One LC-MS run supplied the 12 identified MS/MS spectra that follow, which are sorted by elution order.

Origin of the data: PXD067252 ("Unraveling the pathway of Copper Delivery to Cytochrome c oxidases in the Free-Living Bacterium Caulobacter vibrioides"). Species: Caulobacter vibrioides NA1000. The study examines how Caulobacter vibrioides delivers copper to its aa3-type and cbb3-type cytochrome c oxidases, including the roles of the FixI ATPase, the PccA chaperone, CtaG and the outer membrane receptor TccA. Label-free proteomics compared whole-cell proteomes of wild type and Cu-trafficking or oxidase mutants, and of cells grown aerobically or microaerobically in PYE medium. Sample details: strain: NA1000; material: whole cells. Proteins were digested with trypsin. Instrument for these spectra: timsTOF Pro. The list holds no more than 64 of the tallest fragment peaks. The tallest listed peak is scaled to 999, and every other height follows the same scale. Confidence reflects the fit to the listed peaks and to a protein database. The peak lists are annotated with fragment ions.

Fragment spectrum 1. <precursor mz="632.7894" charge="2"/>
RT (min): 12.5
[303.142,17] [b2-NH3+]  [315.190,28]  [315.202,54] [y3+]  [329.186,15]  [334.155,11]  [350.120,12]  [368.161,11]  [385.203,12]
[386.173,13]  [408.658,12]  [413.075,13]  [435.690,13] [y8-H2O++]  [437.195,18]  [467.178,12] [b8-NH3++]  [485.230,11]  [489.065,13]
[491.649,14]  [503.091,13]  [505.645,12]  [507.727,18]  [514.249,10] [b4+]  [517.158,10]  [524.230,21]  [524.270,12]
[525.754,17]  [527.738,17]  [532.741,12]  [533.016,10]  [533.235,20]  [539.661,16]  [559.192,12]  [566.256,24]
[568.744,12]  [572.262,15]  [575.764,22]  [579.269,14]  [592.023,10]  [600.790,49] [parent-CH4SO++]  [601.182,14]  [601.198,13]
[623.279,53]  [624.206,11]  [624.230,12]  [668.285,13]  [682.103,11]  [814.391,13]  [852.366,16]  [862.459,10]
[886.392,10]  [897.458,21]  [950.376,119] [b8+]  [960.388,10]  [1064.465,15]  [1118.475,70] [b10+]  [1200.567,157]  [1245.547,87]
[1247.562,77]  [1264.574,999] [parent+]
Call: YRGHSM(ox)SDPAK
Estimated confidence: 90%
Chemical formula: C52H81N17O18S
Theoretical neutral mass: 1263.5666 Da
Precursor error: -1.9 ppm
Matched intensity: 57%
From protein: Pyruvate dehydrogenase E1 component subunit alpha (pdhA, A0A0H3C8U6)
Measured neutral mass: 1263.564 Da

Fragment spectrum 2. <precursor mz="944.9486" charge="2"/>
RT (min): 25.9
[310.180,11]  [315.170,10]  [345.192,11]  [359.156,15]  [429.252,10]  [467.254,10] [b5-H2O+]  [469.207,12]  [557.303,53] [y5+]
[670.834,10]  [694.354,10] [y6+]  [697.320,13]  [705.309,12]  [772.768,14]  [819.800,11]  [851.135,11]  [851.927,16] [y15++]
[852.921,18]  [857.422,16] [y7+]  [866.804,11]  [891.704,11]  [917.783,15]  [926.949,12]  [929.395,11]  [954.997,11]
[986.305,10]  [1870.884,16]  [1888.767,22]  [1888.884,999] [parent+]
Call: GELKGEATMDYHPDGLR
Estimated confidence: 90%
Chemical formula: C80H125N23O28S
Theoretical neutral mass: 1887.8785 Da
Precursor error: +2.2 ppm
Matched intensity: 80%
From protein: histidine kinase (CCNA_03272, A0A0H3CB79)
Measured neutral mass: 1887.883 Da

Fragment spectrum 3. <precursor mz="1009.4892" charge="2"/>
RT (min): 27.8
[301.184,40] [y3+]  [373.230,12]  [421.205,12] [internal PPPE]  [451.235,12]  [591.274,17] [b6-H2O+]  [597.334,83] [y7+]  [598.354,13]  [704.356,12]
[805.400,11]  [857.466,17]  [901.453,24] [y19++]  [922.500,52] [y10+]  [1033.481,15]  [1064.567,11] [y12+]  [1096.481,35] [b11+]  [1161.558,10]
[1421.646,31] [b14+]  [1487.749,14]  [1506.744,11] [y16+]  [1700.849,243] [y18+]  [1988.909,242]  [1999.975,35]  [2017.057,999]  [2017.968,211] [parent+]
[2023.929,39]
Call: TDTPPPETDAAPEVPGAAPGK
Estimated confidence: 90%
Chemical formula: C87H136N22O33
Theoretical neutral mass: 2016.9640 Da
Precursor error: -0.1 ppm
Matched intensity: 35%
From protein: DUF1674 domain-containing protein (CCNA_00102, A0A0H3C5Z3)
Measured neutral mass: 2016.964 Da

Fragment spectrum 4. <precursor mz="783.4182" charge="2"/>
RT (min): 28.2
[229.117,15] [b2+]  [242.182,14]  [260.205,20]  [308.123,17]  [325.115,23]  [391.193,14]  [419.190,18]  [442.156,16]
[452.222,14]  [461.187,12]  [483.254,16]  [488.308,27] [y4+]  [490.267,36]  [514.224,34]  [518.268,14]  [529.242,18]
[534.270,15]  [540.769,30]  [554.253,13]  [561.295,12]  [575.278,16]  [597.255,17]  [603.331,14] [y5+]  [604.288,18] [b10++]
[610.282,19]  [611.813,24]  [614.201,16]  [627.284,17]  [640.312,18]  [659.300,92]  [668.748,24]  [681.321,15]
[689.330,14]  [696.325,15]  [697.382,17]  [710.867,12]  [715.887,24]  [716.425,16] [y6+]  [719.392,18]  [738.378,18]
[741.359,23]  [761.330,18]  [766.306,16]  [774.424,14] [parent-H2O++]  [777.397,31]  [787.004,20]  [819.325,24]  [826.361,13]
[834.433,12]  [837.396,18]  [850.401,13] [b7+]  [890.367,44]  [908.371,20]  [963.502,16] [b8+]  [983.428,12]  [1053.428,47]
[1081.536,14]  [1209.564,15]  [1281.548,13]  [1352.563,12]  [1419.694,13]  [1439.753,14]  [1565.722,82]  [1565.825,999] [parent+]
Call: EVNHRVDIDEVIK
Estimated confidence: 90%
Chemical formula: C67H112N20O23
Theoretical neutral mass: 1564.8209 Da
Precursor error: +0.6 ppm
Matched intensity: 49%
From protein: Histidinol-phosphate aminotransferase 1 (hisC1, Q9A671)
Measured neutral mass: 1564.822 Da

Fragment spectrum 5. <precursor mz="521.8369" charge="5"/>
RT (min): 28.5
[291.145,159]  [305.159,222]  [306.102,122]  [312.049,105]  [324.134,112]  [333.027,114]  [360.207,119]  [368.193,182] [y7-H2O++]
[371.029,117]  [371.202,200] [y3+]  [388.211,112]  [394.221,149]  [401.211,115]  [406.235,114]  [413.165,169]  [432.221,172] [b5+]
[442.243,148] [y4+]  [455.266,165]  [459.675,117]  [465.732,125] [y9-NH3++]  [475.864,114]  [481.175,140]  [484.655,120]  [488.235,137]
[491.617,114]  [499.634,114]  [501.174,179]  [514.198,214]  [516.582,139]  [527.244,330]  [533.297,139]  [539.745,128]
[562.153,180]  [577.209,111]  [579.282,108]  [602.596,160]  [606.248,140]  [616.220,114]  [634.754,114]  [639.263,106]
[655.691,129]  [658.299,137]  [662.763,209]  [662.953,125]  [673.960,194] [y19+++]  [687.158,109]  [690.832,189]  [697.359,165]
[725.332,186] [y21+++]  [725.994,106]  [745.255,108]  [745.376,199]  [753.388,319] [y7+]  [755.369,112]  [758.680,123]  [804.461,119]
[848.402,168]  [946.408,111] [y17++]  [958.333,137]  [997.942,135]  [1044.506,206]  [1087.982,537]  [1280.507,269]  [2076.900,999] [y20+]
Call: AGGFVPGGASLHNC(cam)MSDHGPDVASHK
Estimated confidence: 90%
Chemical formula: C109H165N35O36S2
Theoretical neutral mass: 2604.1598 Da
Precursor error: -4.5 ppm
Matched intensity: 24%
From protein: Homogentisate 1,2-dioxygenase (hmgA, B8H072)
Measured neutral mass: 2604.148 Da

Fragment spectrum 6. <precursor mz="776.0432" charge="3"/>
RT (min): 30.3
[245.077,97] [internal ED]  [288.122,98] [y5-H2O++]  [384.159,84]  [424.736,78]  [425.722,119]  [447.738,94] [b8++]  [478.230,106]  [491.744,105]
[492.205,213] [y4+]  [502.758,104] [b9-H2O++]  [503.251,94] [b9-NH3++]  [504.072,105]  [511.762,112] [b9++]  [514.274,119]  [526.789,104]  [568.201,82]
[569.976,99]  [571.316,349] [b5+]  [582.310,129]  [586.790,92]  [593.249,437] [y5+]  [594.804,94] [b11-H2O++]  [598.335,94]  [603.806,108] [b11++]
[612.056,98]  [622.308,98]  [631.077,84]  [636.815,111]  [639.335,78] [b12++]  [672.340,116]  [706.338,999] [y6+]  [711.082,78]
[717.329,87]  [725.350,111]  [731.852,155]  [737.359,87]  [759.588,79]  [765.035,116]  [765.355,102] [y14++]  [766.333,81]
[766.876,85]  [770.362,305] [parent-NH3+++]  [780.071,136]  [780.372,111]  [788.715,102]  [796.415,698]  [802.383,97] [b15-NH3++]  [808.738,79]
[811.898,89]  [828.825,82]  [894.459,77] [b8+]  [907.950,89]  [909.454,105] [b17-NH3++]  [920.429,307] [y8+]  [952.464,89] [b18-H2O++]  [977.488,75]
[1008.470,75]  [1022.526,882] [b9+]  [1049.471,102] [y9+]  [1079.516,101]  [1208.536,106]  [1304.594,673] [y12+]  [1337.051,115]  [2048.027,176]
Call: ATLERPEPQPSAEDVLTSDDR
Estimated confidence: 99%
Chemical formula: C96H156N28O39
Theoretical neutral mass: 2325.1084 Da
Precursor error: -0.3 ppm
Matched intensity: 54%
From protein: RNA polymerase sigma factor (CCNA_00393, A0A0H3C6Q7)
Measured neutral mass: 2325.108 Da

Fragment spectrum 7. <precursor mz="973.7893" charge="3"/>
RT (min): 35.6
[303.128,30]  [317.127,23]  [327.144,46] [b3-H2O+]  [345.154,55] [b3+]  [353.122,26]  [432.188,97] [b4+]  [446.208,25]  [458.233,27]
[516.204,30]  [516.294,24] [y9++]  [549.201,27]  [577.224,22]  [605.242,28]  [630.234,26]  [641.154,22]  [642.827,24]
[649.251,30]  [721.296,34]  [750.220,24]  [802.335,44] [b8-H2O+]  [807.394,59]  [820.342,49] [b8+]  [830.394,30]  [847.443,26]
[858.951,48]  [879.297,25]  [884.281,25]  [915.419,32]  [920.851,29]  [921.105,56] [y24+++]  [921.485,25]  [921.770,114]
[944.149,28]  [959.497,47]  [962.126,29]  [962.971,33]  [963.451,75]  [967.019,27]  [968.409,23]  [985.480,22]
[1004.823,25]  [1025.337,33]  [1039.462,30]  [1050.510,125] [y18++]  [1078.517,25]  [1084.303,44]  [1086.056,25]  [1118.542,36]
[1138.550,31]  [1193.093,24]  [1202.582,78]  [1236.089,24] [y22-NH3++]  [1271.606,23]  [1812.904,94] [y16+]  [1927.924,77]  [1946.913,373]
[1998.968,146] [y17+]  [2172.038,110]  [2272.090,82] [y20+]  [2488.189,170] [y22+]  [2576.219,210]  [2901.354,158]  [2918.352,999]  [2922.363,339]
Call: ASWSSETATWTVEAEHDGKPVTLTC(cam)R
Estimated confidence: 90%
Chemical formula: C125H191N35O44S
Theoretical neutral mass: 2918.3505 Da
Precursor error: -1.5 ppm
Matched intensity: 21%
From protein: Cyclohexanone monooxygenase (CCNA_02652, A0A0H3CB53)
Measured neutral mass: 2918.346 Da

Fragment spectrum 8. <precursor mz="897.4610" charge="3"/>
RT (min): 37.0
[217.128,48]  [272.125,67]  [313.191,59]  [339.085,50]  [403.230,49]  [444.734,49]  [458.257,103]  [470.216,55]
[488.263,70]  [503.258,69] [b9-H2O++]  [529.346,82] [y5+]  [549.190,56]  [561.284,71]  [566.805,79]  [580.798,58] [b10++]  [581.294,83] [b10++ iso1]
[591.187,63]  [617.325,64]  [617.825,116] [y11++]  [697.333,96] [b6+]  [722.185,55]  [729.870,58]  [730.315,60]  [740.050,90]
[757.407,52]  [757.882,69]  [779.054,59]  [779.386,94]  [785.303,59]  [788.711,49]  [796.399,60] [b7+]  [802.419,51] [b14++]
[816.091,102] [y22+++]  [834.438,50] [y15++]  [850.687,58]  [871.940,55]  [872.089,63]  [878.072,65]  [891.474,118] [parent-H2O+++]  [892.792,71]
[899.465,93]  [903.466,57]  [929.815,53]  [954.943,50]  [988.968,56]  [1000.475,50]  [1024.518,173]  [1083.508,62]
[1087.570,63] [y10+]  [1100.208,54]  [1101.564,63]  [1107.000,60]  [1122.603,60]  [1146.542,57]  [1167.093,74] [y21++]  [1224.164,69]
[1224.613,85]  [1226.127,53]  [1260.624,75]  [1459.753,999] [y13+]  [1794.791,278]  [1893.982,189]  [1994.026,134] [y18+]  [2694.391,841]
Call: MLIDSHVNLHAPQFAEDKDAVIAR
Estimated confidence: 90%
Chemical formula: C118H188N34O36S
Theoretical neutral mass: 2689.3646 Da
Precursor error: -1.3 ppm
Matched intensity: 33%
From protein: Mg-dependent Dnase TatD (CCNA_01898, A0A0H3C8G2)
Measured neutral mass: 2689.361 Da

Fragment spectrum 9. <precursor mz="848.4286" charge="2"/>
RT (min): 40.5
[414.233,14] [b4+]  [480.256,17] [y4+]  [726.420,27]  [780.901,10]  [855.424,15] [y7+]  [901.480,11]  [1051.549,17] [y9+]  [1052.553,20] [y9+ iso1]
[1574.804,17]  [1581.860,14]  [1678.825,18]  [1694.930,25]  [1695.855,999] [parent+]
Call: KLGDC(cam)APVFLDFTRG
Estimated confidence: 90%
Chemical formula: C76H118N20O22S
Theoretical neutral mass: 1694.8450 Da
Precursor error: -1.4 ppm
Matched intensity: 90%
From protein: tRNA (guanine-N(7)-)-methyltransferase (trmB, B8GX04)
Measured neutral mass: 1694.843 Da

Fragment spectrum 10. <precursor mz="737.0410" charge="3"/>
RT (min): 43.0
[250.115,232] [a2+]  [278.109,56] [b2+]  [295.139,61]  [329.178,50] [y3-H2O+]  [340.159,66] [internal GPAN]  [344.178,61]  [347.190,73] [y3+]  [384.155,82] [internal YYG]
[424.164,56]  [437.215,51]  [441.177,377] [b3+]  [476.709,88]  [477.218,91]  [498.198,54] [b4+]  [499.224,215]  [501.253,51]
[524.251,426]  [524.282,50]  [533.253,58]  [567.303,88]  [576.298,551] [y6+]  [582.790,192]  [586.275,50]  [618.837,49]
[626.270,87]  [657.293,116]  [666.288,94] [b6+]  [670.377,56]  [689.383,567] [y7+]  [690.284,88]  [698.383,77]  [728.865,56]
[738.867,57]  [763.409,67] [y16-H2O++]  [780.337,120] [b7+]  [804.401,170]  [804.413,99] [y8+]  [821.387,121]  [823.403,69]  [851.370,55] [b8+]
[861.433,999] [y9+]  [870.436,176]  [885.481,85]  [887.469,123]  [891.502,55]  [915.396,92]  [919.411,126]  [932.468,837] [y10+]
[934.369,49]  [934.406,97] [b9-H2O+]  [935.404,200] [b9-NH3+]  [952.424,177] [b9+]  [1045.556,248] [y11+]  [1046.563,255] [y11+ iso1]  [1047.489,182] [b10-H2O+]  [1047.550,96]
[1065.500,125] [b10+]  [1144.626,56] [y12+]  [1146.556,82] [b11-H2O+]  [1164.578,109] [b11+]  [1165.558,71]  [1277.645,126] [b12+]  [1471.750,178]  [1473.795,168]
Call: NYYGPANATLVLAGDISAAEAK
Estimated confidence: 99%
Chemical formula: C98H153N25O33
Theoretical neutral mass: 2208.1063 Da
Precursor error: -2.3 ppm
Matched intensity: 62%
From protein: M16 family peptidase (CCNA_02661, A0A0H3CB39)
Measured neutral mass: 2208.101 Da

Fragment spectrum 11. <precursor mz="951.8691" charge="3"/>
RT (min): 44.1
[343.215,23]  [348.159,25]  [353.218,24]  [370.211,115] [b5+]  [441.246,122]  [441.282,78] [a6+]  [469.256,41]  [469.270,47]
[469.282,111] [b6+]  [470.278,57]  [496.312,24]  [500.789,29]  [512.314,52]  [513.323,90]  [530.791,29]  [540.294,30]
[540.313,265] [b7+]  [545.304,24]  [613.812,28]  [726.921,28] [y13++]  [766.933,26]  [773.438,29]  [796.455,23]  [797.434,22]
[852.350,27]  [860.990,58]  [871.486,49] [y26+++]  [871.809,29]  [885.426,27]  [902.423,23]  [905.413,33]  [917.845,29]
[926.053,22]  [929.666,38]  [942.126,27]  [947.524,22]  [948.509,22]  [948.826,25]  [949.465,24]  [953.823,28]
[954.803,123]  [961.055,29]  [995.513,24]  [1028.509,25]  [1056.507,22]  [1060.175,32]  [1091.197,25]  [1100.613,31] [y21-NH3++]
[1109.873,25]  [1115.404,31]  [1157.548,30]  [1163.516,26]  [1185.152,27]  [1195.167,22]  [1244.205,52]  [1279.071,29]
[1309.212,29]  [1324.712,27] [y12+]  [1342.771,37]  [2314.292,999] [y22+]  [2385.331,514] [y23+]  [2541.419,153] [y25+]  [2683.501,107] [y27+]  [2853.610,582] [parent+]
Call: AVAAGVAPNALAQPVAKPVEPPFAAILDR
Estimated confidence: 90%
Chemical formula: C131H213N35O36
Theoretical neutral mass: 2852.5912 Da
Precursor error: -2.0 ppm
Matched intensity: 63%
From protein: histidine kinase (phoR, A0A0H3C6G0)
Measured neutral mass: 2852.585 Da

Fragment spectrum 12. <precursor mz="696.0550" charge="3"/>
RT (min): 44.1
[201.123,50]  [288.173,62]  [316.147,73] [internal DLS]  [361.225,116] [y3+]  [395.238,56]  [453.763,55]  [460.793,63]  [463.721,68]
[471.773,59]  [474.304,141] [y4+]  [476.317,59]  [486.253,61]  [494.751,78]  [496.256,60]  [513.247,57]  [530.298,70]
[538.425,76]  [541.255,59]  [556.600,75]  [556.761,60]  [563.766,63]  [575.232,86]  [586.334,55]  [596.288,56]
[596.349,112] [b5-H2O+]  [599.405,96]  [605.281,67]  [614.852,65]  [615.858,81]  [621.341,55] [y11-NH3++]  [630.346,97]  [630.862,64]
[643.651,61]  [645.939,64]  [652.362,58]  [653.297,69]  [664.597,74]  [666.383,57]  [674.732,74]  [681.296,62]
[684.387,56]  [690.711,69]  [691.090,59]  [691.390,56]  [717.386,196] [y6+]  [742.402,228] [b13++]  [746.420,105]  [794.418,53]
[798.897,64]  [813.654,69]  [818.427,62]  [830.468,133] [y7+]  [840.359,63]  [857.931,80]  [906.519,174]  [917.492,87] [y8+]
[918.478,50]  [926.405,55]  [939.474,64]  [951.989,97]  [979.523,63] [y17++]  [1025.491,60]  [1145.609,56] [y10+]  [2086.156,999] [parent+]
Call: KM(ox)PLKDVIDLSINEIVSR
Estimated confidence: 90%
Chemical formula: C91H160N24O29S
Theoretical neutral mass: 2085.1504 Da
Precursor error: -3.5 ppm
Matched intensity: 39%
From protein: Protein-export membrane protein SecF (secF, A0A0H3C9F6)
Measured neutral mass: 2085.143 Da